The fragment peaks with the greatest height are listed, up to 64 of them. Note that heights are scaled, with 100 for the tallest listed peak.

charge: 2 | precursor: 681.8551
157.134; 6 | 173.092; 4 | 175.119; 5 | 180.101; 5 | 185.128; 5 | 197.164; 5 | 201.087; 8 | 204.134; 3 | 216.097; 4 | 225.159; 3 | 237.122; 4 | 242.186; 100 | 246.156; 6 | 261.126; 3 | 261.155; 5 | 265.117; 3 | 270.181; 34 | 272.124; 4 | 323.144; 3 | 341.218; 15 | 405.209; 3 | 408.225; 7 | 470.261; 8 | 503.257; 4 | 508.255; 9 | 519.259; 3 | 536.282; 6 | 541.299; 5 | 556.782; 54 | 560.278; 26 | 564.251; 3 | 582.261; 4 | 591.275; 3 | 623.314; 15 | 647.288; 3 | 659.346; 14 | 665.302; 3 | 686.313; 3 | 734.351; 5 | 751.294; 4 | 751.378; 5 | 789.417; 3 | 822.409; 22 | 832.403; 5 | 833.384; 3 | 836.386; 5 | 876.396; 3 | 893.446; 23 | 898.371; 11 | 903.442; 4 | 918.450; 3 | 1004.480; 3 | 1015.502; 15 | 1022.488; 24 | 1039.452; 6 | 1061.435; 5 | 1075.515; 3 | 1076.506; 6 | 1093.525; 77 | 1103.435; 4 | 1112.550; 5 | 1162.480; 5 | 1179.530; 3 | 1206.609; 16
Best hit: [Carbamidomethyl]-VLAEAAQSQFNK
ID confidence: 80%
Lower-ranked matches: another sequence or form, 20%
Precursor neutral mass: 1361.696 Da
Annotation:
157.134; 6 <int LA-CO> | 173.092; 4 <int AE-CO> | 175.119; 5 <unknown> | 180.101; 5 <unknown> | 185.128; 5 <int LA> | 197.164; 5 <unknown> | 201.087; 8 <int AE> | 204.134; 3 <unknown> | 216.097; 4 <int QS> | 225.159; 3 <unknown> | 237.122; 4 <unknown> | 242.186; 100 <a2> | 246.156; 6 <unknown> | 261.126; 3 <unknown> | 261.155; 5 <y2> | 265.117; 3 <unknown> | 270.181; 34 <b2> | 272.124; 4 <int AEA> | 323.144; 3 <unknown> | 341.218; 15 <b3> | 405.209; 3 <unknown> | 408.225; 7 <y3> | 470.261; 8 <b4> | 503.257; 4 <unknown> | 508.255; 9 <unknown> | 519.259; 3 <y4-NH3> | 536.282; 6 <y4> | 541.299; 5 <b5> | 556.782; 54 <unknown> | 560.278; 26 <unknown> | 564.251; 3 <unknown> | 582.261; 4 <unknown> | 591.275; 3 <unknown> | 623.314; 15 <y5> | 647.288; 3 <unknown> | 659.346; 14 <unknown> | 665.302; 3 <unknown> | 686.313; 3 <unknown> | 734.351; 5 <y6-NH3> | 751.294; 4 <unknown> | 751.378; 5 <y6> | 789.417; 3 <unknown> | 822.409; 22 <y7> | 832.403; 5 <unknown> | 833.384; 3 <unknown> | 836.386; 5 <unknown> | 876.396; 3 <unknown> | 893.446; 23 <y8> | 898.371; 11 <unknown> | 903.442; 4 <unknown> | 918.450; 3 <unknown> | 1004.480; 3 <y9-H2O> | 1015.502; 15 <unknown> | 1022.488; 24 <y9> | 1039.452; 6 <unknown> | 1061.435; 5 <unknown> | 1075.515; 3 <y10-H2O> | 1076.506; 6 <y10-NH3> | 1093.525; 77 <y10> | 1103.435; 4 <unknown> | 1112.550; 5 <unknown> | 1162.480; 5 <unknown> | 1179.530; 3 <unknown> | 1206.609; 16 <y11>

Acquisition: Sample organism: Nicotiana benthamiana. Cleavage enzyme: trypsin. Spectra from Q Exactive, fragmentation method HCD.